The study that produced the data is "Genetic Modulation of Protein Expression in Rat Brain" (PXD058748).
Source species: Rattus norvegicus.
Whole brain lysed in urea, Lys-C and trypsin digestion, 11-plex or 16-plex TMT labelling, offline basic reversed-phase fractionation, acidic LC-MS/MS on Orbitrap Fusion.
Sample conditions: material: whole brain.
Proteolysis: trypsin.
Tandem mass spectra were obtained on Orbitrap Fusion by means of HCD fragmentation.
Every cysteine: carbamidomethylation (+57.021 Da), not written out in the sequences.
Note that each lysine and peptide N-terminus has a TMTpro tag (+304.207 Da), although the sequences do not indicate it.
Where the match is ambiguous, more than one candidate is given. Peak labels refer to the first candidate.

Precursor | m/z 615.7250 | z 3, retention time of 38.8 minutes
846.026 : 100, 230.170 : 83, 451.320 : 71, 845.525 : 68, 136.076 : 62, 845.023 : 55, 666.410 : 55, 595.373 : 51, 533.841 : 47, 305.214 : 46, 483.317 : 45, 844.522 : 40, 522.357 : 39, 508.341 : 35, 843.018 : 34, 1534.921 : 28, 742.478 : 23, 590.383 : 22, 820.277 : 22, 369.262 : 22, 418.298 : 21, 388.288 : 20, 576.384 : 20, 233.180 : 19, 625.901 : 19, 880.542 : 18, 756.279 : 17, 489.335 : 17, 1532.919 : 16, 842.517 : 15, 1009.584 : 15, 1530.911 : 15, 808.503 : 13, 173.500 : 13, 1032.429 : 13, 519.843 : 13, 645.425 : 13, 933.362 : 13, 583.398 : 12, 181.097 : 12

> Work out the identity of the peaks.
451.320 is y1 +K, 508.341 is y2 +G, 595.373 is y3 +S, 666.410 is y4 +A, 880.542 is y6 +TI, 1009.584 is y7 +E, 369.262 is b1^2 +K, 483.317 is b3^2 +VE, 533.841 is b4^2 +T, 590.383 is b5^2 +I, 625.901 is b6^2 +A, 305.214 is whole tag

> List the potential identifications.
KVETIASGK, 0.99

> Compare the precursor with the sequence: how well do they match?
Taking 615.7257 as the calculated m/z, the error equals -1.1 ppm.

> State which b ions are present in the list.
b1, b3, b4, b5 and b6.